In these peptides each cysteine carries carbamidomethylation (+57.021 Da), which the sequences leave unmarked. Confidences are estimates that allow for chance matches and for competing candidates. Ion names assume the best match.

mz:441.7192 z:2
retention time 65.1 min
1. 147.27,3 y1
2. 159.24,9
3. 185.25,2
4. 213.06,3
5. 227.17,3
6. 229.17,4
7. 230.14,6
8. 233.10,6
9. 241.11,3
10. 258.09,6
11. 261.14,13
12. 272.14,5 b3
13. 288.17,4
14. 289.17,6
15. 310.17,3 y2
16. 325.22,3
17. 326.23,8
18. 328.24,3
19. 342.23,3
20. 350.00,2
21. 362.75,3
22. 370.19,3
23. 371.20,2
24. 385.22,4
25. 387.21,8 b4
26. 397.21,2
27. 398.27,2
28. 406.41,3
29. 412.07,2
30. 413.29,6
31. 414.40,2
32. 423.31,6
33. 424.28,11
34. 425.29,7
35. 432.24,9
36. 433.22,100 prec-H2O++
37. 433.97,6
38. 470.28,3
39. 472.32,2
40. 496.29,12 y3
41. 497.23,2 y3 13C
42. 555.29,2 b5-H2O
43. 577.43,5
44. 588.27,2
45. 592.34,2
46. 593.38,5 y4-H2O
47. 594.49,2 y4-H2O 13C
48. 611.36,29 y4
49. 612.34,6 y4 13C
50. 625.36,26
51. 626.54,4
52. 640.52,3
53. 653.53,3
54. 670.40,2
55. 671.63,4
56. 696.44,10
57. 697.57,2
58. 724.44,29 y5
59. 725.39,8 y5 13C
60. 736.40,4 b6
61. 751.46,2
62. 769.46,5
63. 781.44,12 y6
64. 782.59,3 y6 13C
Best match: TGLDWYK
Estimated confidence: 0.99
Could also be: nothing close
PTMs: none
Elemental formula: C42H59N9O12
Precursor mass error: -5.1 ppm
Intensity explained: 50%
Bond coverage: 6 of 6
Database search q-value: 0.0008

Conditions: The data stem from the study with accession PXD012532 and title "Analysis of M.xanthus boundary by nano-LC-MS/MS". The sample comes from Myxococcus xanthus DK 1622. Experimental condition: strain: DK1622; material: colony cells from interaction zone; medium: CTT agar (1.5%); pairing: wild type with wild type (non-boundary); genotype: wild type. The enzyme used for digestion was trypsin. MS2 spectra: CID, acquired on LTQ Orbitrap Velos. Low-resolution MS/MS; allow 0.5 m/z on fragment masses.